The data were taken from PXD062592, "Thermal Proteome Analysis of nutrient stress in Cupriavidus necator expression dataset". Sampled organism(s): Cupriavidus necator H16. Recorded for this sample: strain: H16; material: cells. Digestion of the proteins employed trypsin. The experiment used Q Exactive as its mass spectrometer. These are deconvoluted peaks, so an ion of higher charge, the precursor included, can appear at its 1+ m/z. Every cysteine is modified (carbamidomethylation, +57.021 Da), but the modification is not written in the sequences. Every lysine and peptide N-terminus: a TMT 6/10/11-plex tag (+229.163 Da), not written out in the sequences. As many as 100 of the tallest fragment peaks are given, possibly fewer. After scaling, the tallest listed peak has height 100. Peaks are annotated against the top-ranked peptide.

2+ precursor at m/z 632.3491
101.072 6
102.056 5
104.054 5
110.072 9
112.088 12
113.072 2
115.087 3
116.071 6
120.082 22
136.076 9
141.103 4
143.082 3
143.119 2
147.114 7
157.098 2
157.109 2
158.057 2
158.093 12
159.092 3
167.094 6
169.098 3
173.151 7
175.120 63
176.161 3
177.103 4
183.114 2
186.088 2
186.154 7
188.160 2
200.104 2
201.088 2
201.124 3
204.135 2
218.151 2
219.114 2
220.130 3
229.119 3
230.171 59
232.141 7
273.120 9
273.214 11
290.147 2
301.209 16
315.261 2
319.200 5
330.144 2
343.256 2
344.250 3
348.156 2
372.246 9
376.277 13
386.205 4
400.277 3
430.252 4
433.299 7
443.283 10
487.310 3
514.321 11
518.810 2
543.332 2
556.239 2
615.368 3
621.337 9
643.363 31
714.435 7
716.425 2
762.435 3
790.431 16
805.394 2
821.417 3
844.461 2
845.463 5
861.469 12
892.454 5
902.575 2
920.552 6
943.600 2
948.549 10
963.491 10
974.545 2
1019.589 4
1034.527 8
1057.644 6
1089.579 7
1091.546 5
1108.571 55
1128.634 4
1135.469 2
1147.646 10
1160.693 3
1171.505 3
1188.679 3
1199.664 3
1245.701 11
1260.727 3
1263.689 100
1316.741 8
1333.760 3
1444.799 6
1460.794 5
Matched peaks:
175.120,y1
290.147,y2
621.337,y5
821.417,y7
892.454,y8
963.491,y9
301.209,b1
372.246,b2
443.283,b3
514.321,b4
643.363,b5
790.431,b6
861.469,b7
974.545,b8
1089.579,b9
157.109,y1-18
158.093,y1-17
273.120,y2-17
386.205,y3-17
273.214,a1
344.250,a2
615.368,a5
762.435,a6
1263.689,prec
330.144,internal-AEF-18
348.156,internal-AEF
102.056,imm E
112.088,imm R-17
120.082,imm F
230.171,whole tag
Shortlist:
* AAAAEFALDR - 99%
Monoisotopic mass: 1262.6822 Da; Precursor mass error: +1.2 ppm; Explained intensity: 56%; Bond coverage: 9 of 9; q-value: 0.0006; Measured neutral mass: 1262.684 Da